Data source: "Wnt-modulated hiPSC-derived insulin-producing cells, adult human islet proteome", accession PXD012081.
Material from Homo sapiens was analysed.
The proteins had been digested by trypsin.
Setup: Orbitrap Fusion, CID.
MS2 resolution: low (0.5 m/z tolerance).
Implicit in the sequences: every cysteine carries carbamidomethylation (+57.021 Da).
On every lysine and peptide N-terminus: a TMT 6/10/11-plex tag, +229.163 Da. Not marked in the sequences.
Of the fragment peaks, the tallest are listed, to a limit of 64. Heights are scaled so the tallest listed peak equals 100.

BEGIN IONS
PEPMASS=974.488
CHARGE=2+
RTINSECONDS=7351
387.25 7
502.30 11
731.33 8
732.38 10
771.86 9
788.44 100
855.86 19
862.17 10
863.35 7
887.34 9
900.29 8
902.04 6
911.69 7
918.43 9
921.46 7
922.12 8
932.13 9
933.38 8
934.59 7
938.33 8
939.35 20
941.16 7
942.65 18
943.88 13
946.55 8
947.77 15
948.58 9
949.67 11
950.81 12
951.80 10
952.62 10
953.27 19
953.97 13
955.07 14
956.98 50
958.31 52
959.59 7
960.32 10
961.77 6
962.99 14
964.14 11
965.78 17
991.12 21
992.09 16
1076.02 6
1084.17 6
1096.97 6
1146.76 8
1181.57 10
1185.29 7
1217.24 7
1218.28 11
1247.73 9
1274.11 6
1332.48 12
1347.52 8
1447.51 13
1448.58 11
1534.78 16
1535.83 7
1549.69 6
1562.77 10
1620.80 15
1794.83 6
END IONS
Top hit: VATTEMEPGWDDLVR
How sure: fairly confident, 90%
Also possible: none in contention
PTMs: only the fixed ones
Molecular formula: C82[13C]4H135N20[15N]O28S
Observed mass: 1946.961 Da
Stretches of unproven order: V1-T3, T4-E5, E7-D11, L13-R15
Interpreted peaks: 387.25 (y_3+), 502.30 (y_4+), 1447.51 (y_12+), 731.33 (b_5+), 862.17 (b_6+), 939.35 (y_8-H2O+), 863.35 (b_6+ isotope), 1448.58 (y_12+ isotope)